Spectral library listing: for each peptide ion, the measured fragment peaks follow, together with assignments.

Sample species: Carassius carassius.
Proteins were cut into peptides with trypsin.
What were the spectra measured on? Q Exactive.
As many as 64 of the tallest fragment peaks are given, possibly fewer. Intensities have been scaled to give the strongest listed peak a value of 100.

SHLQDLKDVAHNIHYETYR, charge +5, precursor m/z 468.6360
(162.568,13)
(162.609,24)
(162.620,20)
(172.323,14)
(175.119,23) (y1)
(194.607,14)
(197.104,14) (a2)
(225.097,100) (b2)
(292.181,20)
(330.920,26)
(338.183,42) (b3)
(363.251,23)
(372.881,25)
(418.825,44)
(424.233,42)
(434.702,36) (y6(2+))
(436.227,27) (internal AHNI)
(439.227,76) (y3)
(445.714,24)
(456.525,33)
(494.236,29) (internal HLQD)
(568.271,91) (y4)
(581.264,40) (b5)
(616.791,24) (y9(2+))
(646.607,34)
(650.406,50)
(650.511,45)
(679.850,28) (b12(2+))
(694.338,27) (b6)
(868.387,39) (y6)
Chance of being right: 0.99

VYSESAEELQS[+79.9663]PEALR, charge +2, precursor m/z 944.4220
(154.291,6)
(162.331,9)
(162.375,15)
(162.425,8)
(172.792,8)
(210.897,8)
(233.319,12)
(235.143,24) (a2)
(257.073,9)
(263.139,15) (b2)
(288.202,16) (y2)
(330.130,13) (internal AEE)
(362.135,10)
(399.959,10)
(418.595,19)
(456.557,13)
(531.089,13)
(585.335,100) (y5)
(649.480,35)
(649.573,16)
(654.358,46) (y6-H3PO4)
(718.572,16)
(752.331,22) (y6)
(782.413,52) (y7-H3PO4)
(863.366,25) (y7-NH3)
(895.506,26) (y8-H3PO4)
(993.472,65) (y8)
(1153.584,24) (y10-H3PO4)
(1311.672,27)
(1322.590,26) (y11)
(1574.984,25)
Chance of being right: 0.99

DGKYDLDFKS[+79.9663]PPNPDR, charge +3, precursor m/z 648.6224
(157.097,17)
(157.809,3)
(162.574,7)
(167.082,3)
(168.529,2)
(173.644,2)
(175.119,19) (y1)
(176.043,3)
(183.149,5)
(185.092,8)
(201.122,4)
(211.144,3)
(251.150,4)
(264.135,8)
(283.141,7) (b3-H2O)
(284.875,4)
(292.327,3)
(348.176,33) (y6(2+))
(356.172,5)
(360.734,4)
(387.199,14) (y3)
(418.759,9)
(420.758,4)
(433.686,5)
(464.216,6) (b4)
(471.768,8)
(501.243,9) (y4)
(520.276,5) (y9-H3PO4(2+))
(546.964,5)
(554.630,5)
(576.275,10) (b10-H3PO4(2+))
(590.767,2)
(600.301,10)
(614.988,2)
(616.299,7)
(626.318,22)
(650.279,19)
(692.327,7) (b6)
(695.348,69) (y6)
(747.372,8)
(763.380,7)
(764.370,100) (y7-H3PO4)
(782.371,7)
(807.352,24) (b7)
(880.943,4)
(942.554,7)
(954.424,11) (b8)
(1082.505,7) (b9)
(1179.524,11)
(1192.569,8)
(1195.581,57)
(1197.558,98)
(1254.222,7)
(1479.657,10)
(1661.874,47)
(1729.423,10)
(1759.875,17)
(1842.947,19)
(1877.080,11)
Chance of being right: 0.99